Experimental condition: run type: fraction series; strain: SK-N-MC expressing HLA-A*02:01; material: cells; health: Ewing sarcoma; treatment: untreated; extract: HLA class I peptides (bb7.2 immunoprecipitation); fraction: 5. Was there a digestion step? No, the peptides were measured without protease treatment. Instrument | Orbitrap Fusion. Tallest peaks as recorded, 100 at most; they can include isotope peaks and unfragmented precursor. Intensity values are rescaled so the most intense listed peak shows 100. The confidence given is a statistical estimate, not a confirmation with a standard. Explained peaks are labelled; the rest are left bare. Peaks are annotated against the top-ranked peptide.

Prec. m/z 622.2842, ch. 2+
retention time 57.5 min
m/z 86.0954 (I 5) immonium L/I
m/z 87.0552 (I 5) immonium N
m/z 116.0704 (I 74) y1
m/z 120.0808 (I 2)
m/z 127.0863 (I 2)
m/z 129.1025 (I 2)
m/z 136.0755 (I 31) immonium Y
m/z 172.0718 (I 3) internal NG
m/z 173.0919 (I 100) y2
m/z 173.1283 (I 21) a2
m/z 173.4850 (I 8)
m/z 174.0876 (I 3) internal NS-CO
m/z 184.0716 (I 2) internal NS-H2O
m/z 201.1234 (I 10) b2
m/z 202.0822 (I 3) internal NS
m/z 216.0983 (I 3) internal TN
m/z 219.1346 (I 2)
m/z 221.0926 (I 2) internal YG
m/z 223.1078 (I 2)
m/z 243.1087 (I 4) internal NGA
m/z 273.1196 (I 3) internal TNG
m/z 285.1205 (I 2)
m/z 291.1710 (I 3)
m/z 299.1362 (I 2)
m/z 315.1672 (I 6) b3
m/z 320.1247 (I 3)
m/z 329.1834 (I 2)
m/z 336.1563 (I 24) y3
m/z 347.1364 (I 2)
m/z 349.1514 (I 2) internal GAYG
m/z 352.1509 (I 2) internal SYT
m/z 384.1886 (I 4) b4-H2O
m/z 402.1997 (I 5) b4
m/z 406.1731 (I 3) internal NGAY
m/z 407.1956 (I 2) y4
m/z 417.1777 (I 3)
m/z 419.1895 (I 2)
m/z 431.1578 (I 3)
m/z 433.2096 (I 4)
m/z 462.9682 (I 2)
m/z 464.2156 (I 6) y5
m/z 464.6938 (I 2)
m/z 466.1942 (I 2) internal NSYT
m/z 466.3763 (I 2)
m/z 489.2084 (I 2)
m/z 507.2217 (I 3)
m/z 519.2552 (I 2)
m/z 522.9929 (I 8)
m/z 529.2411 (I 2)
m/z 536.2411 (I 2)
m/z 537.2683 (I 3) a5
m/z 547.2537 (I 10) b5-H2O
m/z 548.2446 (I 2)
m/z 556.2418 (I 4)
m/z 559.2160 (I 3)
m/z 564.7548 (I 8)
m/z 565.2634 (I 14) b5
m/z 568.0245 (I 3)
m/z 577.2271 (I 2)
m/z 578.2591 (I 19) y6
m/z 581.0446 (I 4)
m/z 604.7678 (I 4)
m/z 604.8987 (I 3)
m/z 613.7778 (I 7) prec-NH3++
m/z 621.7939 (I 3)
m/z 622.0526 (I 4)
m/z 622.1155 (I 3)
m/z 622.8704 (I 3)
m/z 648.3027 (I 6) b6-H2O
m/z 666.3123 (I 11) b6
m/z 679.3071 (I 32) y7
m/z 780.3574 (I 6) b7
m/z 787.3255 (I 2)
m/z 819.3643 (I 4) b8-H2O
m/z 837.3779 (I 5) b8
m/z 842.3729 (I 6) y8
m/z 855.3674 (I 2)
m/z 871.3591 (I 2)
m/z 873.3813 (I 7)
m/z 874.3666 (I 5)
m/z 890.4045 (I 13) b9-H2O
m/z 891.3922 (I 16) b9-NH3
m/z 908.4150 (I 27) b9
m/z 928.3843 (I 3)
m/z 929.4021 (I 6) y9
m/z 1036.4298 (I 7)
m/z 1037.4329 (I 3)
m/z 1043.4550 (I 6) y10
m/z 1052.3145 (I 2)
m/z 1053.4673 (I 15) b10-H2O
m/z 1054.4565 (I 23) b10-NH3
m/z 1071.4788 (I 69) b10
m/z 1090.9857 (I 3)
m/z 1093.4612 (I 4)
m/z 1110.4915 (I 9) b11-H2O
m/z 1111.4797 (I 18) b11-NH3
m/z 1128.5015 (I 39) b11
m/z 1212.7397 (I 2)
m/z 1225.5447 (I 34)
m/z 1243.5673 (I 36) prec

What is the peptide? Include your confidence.
SLNSYTNGAYGP
Conf.: 0.99
Not ruled out: none

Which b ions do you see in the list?
b2, b3, b4, b5, b6, b7, b8, b9, b10 and b11.